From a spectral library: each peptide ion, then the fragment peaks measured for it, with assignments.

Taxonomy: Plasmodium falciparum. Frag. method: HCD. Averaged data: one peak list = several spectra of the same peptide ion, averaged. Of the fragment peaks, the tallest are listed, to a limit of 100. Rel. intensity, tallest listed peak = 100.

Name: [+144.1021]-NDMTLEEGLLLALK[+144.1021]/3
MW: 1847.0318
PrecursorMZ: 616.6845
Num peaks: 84
110.072 4
129.102 5
132.102 3
136.076 15
143.118 4 internal GL-CO
145.108 10 tag ion
157.098 3
157.134 6 internal LA-CO
159.077 1 internal EG-CO
159.092 7
166.087 4
169.061 2 internal EG-H2O
171.113 3 internal GL
173.129 2
175.108 6
175.119 5
183.113 2
185.129 5 internal LA
187.072 5 internal EG
187.145 2 internal TL-CO
197.129 3 internal TL-H2O
199.181 13 internal LL-CO
201.124 5
213.088 2
215.140 4 internal TL
227.176 10 internal LL
228.135 4
229.119 3
229.155 6
230.199 2
231.098 1 internal EE-CO
241.083 7 internal EE-H2O
242.150 2
243.135 5 internal LE
246.194 4
254.151 2
259.093 8 internal EE
259.153 3 b1
284.198 2 internal GLL
289.213 4
291.216 100 y1
298.104 6 internal EEG-H2O
298.213 4 internal LLA
300.156 2 internal EGL
301.200 3
316.114 9 internal EEG
348.237 5
351.175 4
360.180 2
374.180 15 b2
402.248 3
402.296 4
404.300 84 y2
414.284 2
424.702 7
429.199 4 internal LEEG
473.334 4
475.337 94 y3
477.227 2 a3
489.224 7
505.221 17 b3
517.734 10
562.241 5
586.418 3
588.259 24 b4-H2O
588.422 65 y4
606.269 26 b4
675.326 3
691.361 4 a5
701.343 12 b5-H2O
701.506 21 y5
719.354 30 b5
814.591 2 y6
820.401 3 a6
848.396 33 b6
871.612 3 y7
977.439 10 b7
1016.449 5 b8-H2O
1032.456 4
1033.460 4
1034.461 69 b8
1119.549 6 a9
1147.545 19 b9
1260.630 3 b10
Reliability: almost certain, 99%

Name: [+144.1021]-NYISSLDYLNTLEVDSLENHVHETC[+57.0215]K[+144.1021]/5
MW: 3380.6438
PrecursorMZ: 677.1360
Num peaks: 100
102.055 7 immonium E
110.072 14 immonium H
129.103 14
133.087 13
136.076 100 immonium Y
141.066 16
145.109 9 tag ion
155.082 6
159.092 6
169.134 10
171.077 6
173.093 29
173.129 9 internal IS-CO
175.120 5
183.114 11 internal IS-H2O
183.150 6
187.145 23 internal TL-CO
188.104 10 internal NT-CO
197.130 13 internal TL-H2O
198.088 10 internal NT-H2O
201.124 17 internal IS
211.109 6
211.145 6
212.104 9
215.140 20 internal TL
216.099 18 internal NT
228.135 11 internal LN
229.120 9 internal LD
229.156 5
230.114 9
243.135 15 internal LE
244.094 5 internal EN
249.161 10
251.104 22 internal DY-CO
259.154 13 b1
263.140 13
274.120 14
279.099 10 internal DY
283.178 9
284.105 5
284.162 10
291.216 42 y1
302.116 19
310.214 6
311.173 12 internal LNT-H2O
312.157 8
316.152 7 internal SLD
327.168 30
329.184 8 internal LNT
394.223 6 a2
403.184 5 internal SSLD
404.302 9
412.227 8
422.218 41 b2
440.216 5
441.207 6
451.249 13 y2
507.310 9 a3
519.331 5
527.768 7 y7^2
535.303 42 b3
552.297 25 y3
563.299 13
584.790 9 y8^2
589.375 7
604.326 17 b4-H2O
622.336 13 b4
640.305 5 y9-H2O^2
649.310 9 y9^2
662.369 9
673.349 13
681.338 19 y4
686.380 8
691.358 21 b5-H2O
705.854 6 y10^2
709.368 13 b5
719.391 12
730.463 9
740.860 5 y11-NH3^2
749.369 19 y11^2
779.411 8
788.413 7
795.367 6
798.373 6 y12-NH3^2
804.443 7 b6-H2O
806.883 23 y12^2
818.400 44 y5
824.450 11
856.417 18 y13^2
901.501 5
911.936 6 y14-H2O^2
912.433 8 y14-NH3^2
917.469 14 y6
920.940 13 y14^2
922.524 6
937.481 48 b7
977.481 7 y15^2
1035.602 7
1054.528 5 y7
1100.547 7 b8
Reliability: almost certain, 99%

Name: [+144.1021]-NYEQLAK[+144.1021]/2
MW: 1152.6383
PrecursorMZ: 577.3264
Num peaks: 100
110.071 6
136.076 12 immonium Y
145.109 36 tag ion
147.113 4
155.081 5
162.135 4
163.119 6
173.092 4
175.119 8
188.151 4
228.182 9
231.156 3 a1
235.119 4
246.193 8
259.152 10 b1
260.137 6
273.204 4 y1-H2O
274.188 5 y1-NH3
286.139 4
291.215 100 y1
301.199 11
331.190 7
344.715 5
348.237 29
362.252 61 y2
370.222 10
370.258 5
373.220 5
387.246 14
388.233 7
388.268 56
390.285 8
394.220 5 a2
402.250 7
404.299 11
405.258 5
420.257 4
422.216 5 b2
430.254 16
431.239 5
438.284 9
445.289 10
454.278 5
461.259 4
461.321 6
463.264 11
475.336 39 y3
483.760 4
485.286 4
486.304 4
502.311 28
505.344 5
513.316 10
523.263 9 a3
524.268 12
534.839 8
541.322 6
544.831 4
547.825 4
551.258 35 b3
555.330 5
556.339 20
567.312 4
567.817 8
568.326 15 precursor-H2O^2
568.815 22 precursor-NH3^2
584.327 7
585.384 9 y4-H2O
586.368 27 y4-NH3
600.321 8
603.395 26 y4
612.397 6
639.320 4
639.373 4
640.393 9
651.322 4 a4
655.403 7
661.379 3
662.352 4
678.403 4
679.316 37 b4
680.310 9 b4 iso1
681.440 8
683.396 14
695.460 4
699.389 4
703.323 7
714.427 10 y5-H2O
724.445 9
732.439 18 y5
792.399 12 b5
819.447 4
862.454 4
863.444 9 b6
881.453 4
895.500 24 y6
992.513 6
1008.534 4
1009.544 43
1020.518 4
Reliability: almost certain, 99%